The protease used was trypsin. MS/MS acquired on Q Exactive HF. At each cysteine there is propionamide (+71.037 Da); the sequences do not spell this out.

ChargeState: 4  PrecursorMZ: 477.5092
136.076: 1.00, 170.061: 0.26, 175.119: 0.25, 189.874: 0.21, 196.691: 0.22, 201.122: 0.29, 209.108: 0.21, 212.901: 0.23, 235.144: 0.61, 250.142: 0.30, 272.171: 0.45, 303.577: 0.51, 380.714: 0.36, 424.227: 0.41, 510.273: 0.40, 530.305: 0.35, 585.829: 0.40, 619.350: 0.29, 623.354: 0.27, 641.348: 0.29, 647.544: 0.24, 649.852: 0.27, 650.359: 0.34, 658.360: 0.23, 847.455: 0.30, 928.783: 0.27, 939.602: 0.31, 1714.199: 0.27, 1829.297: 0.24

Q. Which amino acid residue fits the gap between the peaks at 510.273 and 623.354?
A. The residue matching the gap of 113.081 is leucine or isoleucine (L/I), residue mass 113.084.

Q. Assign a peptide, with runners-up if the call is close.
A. VYTDIQQVLSHLTHPR
Reliability: 99%

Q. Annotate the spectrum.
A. y1+ 175.119; y2+ 272.171; y4+ 510.273; y5+ 623.354; y6++ 380.714; y7+ 847.455; y7++ 424.227; y9++ 530.305; y11++ 658.360; y10-NH3++ 585.829; y11-NH3++ 649.852; a2+ 235.144; LS internal 201.122; immonium Y 136.076; y11-NH3++ iso1 650.359

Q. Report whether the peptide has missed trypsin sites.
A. None were missed.